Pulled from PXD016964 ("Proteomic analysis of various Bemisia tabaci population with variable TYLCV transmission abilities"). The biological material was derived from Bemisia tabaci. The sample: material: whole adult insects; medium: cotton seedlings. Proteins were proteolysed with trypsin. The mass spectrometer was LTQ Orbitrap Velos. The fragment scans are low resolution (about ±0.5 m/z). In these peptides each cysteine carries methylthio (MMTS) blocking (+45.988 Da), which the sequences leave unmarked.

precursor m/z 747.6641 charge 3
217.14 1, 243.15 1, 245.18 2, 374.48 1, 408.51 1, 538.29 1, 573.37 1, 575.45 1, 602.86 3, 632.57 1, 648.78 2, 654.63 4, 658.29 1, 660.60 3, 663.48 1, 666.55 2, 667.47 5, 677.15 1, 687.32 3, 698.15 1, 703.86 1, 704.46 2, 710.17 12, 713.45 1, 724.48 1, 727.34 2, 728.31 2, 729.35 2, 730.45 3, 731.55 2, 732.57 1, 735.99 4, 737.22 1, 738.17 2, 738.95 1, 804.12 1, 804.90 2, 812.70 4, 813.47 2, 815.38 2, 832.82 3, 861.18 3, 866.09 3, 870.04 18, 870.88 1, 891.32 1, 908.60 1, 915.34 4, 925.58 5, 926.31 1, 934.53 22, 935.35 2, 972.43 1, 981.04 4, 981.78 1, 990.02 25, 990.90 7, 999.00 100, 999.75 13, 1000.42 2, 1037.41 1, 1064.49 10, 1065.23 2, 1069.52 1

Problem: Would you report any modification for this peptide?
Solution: No, none to report.

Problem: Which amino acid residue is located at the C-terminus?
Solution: Histidine, i.e. H.

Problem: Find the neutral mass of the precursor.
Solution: Taking the proton mass 1.00728 off the m/z and then multiplying by 3 gives 2239.970 Da.

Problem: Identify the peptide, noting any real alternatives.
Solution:
1. LMEENQYEEFLKNNTDSH (secure)

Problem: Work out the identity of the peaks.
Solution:
687.32: y6
815.38: y7
602.86: y10++
667.47: y11++
870.04: y14++
934.53: y15++
999.00: y16++
1064.49: y17++
710.17: y17+++
925.58: y15-H2O++
990.02: y16-H2O++

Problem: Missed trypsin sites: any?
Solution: 1, after K12.

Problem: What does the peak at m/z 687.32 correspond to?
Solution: m/z 687.32 represents y6, namely the last 6 residues (NNTDSH), charge 1+.